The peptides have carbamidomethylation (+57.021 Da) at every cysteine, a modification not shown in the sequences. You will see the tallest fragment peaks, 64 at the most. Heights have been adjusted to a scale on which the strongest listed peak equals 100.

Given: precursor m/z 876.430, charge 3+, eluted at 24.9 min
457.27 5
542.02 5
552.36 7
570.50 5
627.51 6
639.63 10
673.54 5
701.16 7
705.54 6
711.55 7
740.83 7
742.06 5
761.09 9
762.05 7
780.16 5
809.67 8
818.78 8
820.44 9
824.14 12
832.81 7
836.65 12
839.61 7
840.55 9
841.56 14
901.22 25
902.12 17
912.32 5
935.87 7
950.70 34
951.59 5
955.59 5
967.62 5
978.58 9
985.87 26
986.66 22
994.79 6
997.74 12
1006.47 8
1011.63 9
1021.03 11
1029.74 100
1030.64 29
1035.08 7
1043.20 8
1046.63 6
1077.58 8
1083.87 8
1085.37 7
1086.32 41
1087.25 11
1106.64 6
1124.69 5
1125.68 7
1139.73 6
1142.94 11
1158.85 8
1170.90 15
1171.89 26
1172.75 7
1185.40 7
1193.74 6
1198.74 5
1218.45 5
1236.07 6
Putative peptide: ASQGLISAVENSESDSSEAK[Label:13C(6)15N(2)]EEVSR[Label:13C(6)15N(4)]
Confidence in the match: probable
Chemical formula: C92[13C]12H173N25[15N]6O47 | Calculated mass: 2626.2325 Da | Matched intensity: 37% | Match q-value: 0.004 | Taxon: Mus musculus
Peak assignments: {"457.27": "b5+", "836.65": "y15++ or y7+", "901.22": "y16++", "950.70": "y17++", "985.87": "y18++", "1029.74": "y19++", "1086.32": "y20++", "1142.94": "y21++", "1170.90": "y22++"}

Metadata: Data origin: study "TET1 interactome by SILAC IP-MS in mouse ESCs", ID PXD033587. Biological source: Mus musculus. The study asks whether TET1 has catalytic activity-independent functions at bivalent genes in mouse embryonic stem cells by mapping its protein interactome. FLAG-tagged TET1 immunoprecipitates were compared with empty-vector immunoprecipitates by SILAC, in two label-swapped biological replicates. Conditions of this sample: material: embryonic stem cells; silac mix: empty vector IP (light) vs Tet1 FLAG IP (heavy). Enzyme used for proteolysis: trypsin. Tandem mass spectra were obtained on LTQ Orbitrap Velos by means of CID fragmentation. The fragment scans are low resolution (about ±0.5 m/z).